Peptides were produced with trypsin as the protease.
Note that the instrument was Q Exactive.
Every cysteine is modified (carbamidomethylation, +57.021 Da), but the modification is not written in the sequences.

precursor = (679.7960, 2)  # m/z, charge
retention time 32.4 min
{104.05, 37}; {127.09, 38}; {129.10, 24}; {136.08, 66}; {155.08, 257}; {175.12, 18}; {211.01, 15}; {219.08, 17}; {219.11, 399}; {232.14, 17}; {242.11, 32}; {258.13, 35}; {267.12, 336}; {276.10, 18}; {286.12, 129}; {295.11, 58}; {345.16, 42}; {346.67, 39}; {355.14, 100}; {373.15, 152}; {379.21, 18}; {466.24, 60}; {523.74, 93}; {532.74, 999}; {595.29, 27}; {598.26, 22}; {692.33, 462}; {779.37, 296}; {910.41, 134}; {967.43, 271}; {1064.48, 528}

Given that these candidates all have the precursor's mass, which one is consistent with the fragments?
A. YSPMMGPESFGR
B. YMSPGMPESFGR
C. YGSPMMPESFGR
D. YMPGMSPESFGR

It is D, YMPGMSPESFGR.

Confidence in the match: very strong
Ion assignments: 532.74 y(10)++, 1064.48 y(10), 692.33 y(6), 267.12 a(2), 779.37 y(7), 967.43 y(9), 155.08 internal-PG, 373.15 internal-PGMS, 910.41 y(8), 286.12 internal-MPG, 523.74 y(10)-H2O++, 136.08 imm(Y), 466.24 y(4), 295.11 b(2), 346.67 y(6)++, 127.09 internal-PG-CO, 104.05 imm(M), 595.29 y(5), 598.26 y(11)++, 379.21 y(3), 276.10 internal-GMS, 175.12 y(1), 232.14 y(2), 219.08 internal-MS